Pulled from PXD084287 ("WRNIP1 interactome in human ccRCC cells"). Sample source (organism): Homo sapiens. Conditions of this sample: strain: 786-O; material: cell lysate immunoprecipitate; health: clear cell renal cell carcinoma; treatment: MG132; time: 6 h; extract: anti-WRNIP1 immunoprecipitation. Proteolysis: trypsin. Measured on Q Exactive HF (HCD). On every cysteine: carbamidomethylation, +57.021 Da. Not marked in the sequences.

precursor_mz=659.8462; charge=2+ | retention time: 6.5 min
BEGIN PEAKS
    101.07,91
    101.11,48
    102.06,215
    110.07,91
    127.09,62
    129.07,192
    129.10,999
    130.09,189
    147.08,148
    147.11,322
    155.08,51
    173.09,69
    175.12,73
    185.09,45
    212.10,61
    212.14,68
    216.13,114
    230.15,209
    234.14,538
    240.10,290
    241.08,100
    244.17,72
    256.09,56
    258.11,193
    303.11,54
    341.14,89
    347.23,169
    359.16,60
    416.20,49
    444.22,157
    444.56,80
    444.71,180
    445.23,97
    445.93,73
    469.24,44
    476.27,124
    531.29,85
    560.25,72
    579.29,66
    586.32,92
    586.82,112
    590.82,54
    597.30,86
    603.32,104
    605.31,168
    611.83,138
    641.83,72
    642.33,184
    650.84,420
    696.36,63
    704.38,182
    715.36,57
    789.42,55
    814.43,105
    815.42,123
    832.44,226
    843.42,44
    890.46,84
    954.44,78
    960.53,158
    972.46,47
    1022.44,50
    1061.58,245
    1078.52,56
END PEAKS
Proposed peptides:
- EQTKQVEELSK	secure, 99%
Mods: none | Molecular formula: C55H95N15O22 | Precursor error: +0.2 ppm | Bond coverage: 9 of 10 | Protein's organism: Homo sapiens | Observed mass: 1317.678 Da
Interpreted peaks:
Imm-Q 101.07
Imm-K 101.11
a1 102.06
y1-H2O 129.10
y1-NH3 130.09
y1 147.11
int(TK-H2O) 212.14
y2-H2O 216.13
int(TK) 230.15
y2 234.14
b2-H2O 240.10
b2-NH3 241.08
b2 258.11
b3-H2O 341.14
y3 347.23
b3 359.16
b4-H2O 469.24
y4 476.27
y9++ 531.29
y10-H2O++ 586.32
y10-NH3++ 586.82
b5-H2O 597.30
y5 605.31
parent-H2O++ 650.84
b6-H2O 696.36
y6 704.38
y7-H2O 814.43
y7-NH3 815.42
y7 832.44
b7 843.42
b8-H2O 954.44
y8 960.53
b8 972.46
y9 1061.58